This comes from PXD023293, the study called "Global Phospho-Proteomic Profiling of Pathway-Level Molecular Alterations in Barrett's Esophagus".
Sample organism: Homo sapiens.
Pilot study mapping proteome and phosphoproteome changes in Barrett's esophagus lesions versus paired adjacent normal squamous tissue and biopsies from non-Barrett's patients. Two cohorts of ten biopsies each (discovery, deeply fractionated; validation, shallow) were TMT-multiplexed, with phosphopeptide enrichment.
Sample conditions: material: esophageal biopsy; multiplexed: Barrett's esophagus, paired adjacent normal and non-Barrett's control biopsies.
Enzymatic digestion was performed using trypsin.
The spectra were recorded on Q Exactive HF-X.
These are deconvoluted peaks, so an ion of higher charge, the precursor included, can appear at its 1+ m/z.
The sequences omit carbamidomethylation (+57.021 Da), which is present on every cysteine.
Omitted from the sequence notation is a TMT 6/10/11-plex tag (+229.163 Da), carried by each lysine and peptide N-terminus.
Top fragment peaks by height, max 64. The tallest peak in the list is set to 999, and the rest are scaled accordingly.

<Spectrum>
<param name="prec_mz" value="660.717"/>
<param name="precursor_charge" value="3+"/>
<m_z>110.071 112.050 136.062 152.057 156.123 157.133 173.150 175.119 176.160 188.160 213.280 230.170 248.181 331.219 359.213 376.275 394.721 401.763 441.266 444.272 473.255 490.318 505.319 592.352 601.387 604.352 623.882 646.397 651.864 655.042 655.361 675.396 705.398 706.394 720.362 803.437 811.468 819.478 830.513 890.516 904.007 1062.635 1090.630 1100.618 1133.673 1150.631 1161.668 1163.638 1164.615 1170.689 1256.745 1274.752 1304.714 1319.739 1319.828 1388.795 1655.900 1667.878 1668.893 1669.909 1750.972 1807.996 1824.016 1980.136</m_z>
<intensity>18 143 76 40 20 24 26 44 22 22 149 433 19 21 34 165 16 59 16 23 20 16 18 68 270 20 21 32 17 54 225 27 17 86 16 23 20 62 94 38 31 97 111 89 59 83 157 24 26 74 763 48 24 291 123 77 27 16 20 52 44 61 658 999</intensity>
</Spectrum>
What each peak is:
- y1+, 376.28
- y2+, 505.32
- y3+, 592.35
- y4+, 706.39
- y5+, 819.48
- y6+, 890.52
- y8+, 1150.63
- y10++, 811.47
- b1+, 359.21
- b2+, 473.26
- b3+, 830.51
- b5+, 1090.63
- b6+, 1161.67
- b7+, 1274.75
- b8+, 1388.80
- b7-H2O+, 1256.75
- a1+, 331.22
- a5+, 1062.64
- a6+, 1133.67
- precursor-NH3+++, 655.04
- precursor+, 1980.14
- intact tag, 230.17
Candidate sequences:
#1 ENKPYALNSEK (firm, 99%)
Molecular formula: C80[13C]12H149N18[15N]3O26 | Backbone bonds with an ion: 9 of 10 | Protein match: Secretogranin-2 (SCG2, P13521) | Taxon: Homo sapiens | Precursor neutral mass: 1979.129 Da | Residues the ladder does not order: P4-Y5